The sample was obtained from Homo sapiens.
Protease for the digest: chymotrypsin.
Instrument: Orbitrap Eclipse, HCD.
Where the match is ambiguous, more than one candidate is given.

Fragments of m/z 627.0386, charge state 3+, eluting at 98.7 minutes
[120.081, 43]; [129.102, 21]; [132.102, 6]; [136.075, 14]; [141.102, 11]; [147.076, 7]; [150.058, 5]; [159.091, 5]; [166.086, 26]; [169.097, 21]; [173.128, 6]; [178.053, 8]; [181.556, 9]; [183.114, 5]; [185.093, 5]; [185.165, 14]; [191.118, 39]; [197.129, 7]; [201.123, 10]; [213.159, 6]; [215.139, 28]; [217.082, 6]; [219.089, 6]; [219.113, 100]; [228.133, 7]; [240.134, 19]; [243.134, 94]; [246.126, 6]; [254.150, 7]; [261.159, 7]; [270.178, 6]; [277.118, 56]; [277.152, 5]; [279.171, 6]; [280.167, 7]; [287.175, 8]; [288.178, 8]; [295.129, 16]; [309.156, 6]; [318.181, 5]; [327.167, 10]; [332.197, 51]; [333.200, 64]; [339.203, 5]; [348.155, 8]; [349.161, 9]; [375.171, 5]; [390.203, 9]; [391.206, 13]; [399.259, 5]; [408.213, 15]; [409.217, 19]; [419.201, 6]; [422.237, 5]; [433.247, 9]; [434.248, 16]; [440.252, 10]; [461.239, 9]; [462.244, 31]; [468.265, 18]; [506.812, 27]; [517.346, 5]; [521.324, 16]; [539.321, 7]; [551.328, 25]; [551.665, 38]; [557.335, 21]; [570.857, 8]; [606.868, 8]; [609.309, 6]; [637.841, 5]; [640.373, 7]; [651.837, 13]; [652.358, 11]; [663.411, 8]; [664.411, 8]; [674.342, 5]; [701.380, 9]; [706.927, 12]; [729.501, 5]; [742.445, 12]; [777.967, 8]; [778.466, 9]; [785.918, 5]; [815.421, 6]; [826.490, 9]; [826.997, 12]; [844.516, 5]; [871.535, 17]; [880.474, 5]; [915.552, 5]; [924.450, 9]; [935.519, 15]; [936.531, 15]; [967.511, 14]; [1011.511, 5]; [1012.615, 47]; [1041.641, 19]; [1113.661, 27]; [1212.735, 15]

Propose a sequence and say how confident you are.
1. AGVPAASLVTPADVIKTRL, 0.99

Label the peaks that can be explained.
y1 = 132.102, b3 = 228.133, y9++ = 506.812, y4 = 517.346, y16+++ = 551.328, y16+++ 13C = 551.665, y10++ = 557.335, y11++ = 606.868, y12++ = 663.411, y13++ = 706.927, y6 = 729.501, y14++ = 742.445, y15++ = 777.967, y15++ 13C = 778.466, y16++ = 826.490, y16++ 13C = 826.997, y7 = 844.516, y8 = 915.552, y9 = 1012.615, y10 = 1113.661, y11 = 1212.735